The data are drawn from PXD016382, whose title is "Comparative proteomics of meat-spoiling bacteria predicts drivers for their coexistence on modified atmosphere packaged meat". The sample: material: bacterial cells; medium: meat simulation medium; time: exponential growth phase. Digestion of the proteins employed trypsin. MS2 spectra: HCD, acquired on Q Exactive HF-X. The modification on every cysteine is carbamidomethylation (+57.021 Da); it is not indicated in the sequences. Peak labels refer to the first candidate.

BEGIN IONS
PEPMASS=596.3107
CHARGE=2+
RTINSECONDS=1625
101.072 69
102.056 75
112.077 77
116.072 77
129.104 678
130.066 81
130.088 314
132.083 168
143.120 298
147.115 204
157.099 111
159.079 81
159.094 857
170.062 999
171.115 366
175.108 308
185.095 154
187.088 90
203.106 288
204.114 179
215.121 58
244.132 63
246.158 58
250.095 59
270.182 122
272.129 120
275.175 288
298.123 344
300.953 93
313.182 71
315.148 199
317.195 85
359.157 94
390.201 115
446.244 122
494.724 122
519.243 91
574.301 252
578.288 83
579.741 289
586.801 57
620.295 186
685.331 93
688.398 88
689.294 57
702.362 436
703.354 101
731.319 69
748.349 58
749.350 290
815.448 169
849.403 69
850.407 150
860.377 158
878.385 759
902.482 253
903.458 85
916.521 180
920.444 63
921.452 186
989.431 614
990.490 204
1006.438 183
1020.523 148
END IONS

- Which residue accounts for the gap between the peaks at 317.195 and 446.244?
  The spacing comes out at 129.049. That corresponds to glutamate (E), residue mass 129.043.

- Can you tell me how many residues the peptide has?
  Number of residues: 11.

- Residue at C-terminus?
  Arginine, written R.

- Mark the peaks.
  702.36 (y(6)); 175.11 (a(2)); 203.11 (b(2)); 902.48 (y(8)); 574.30 (y(5)); 815.45 (y(7)); 185.10 (b(2)-H2O); 446.24 (y(4)); 272.13 (b(3)-H2O); 359.16 (b(4)-H2O); 685.33 (y(6)-NH3); 317.20 (y(3)); 102.06 (immonium E); 101.07 (immonium Q); 246.16 (y(2))

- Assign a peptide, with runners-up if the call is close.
  TTSSLQQEAAR - very high